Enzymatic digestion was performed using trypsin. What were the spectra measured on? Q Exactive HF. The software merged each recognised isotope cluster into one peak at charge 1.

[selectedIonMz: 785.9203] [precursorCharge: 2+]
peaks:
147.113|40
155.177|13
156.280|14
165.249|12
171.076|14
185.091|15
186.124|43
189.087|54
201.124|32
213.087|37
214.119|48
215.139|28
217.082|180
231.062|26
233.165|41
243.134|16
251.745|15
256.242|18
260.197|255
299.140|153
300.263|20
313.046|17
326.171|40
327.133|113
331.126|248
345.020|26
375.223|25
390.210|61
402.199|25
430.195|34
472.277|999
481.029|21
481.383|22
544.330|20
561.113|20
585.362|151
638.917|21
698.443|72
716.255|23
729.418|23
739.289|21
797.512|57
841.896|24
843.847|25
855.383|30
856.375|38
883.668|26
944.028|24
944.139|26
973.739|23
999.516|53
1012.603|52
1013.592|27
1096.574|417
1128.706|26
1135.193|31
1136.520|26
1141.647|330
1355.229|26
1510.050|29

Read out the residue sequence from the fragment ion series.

In neutral form, the 2+ precursor at m/z 785.9203 has a mass of 1569.826 Da.

y series read C-terminus first; origin at water plus a proton (19.018):
y1 147.113: +128.095 = K
y2 260.197: +113.084 = L/I
y3 375.223: +115.026 = D
y4 472.277: +97.054 = P
y5 585.362: +113.085 = L/I
y6 698.443: +113.081 = L/I
y7 797.512: +99.069 = V
y9 1012.603: +215.091 = a gap that may be N + T, or Q + S (this step gives no order)
y10 1141.647: +129.044 = E
Remaining mass between the last y ion and MH+: 429.19 = an unresolved gap

b series | from N-terminus | start H+ (1.007):
b2 217.082: +216.075 = a gap that may be C + L/I, or D + T, or E + S (this step gives no order)
b3 331.126: +114.044 = N
b4 430.195: +99.069 = V

Putting the steps together: <216.075>NVE<215.091>VLLPDLK. This is not a full sequence. Mass does not tell L from I, so L stands for either.

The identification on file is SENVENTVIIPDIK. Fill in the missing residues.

- SE: calculated 216.075, observed 216.075
- NT: calculated 215.091, observed 215.091
The peptide's calculated mass is 1569.825 Da.

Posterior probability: 99%
Peaks accounted for: y1 at 147.11, internal PD-28 at 185.09, internal NV-28 at 186.12, a2 at 189.09, internal TV at 201.12, internal PD at 213.09, internal NV at 214.12, b2 at 217.08, y2 at 260.20, internal IPD at 326.17, b3 at 331.13, y3 at 375.22, a4 at 402.20, b4 at 430.20, y4 at 472.28, y5 at 585.36, y6 at 698.44, y7 at 797.51, b8-18 at 855.38, b8-17 at 856.38, y9 at 1012.60, y10 at 1141.65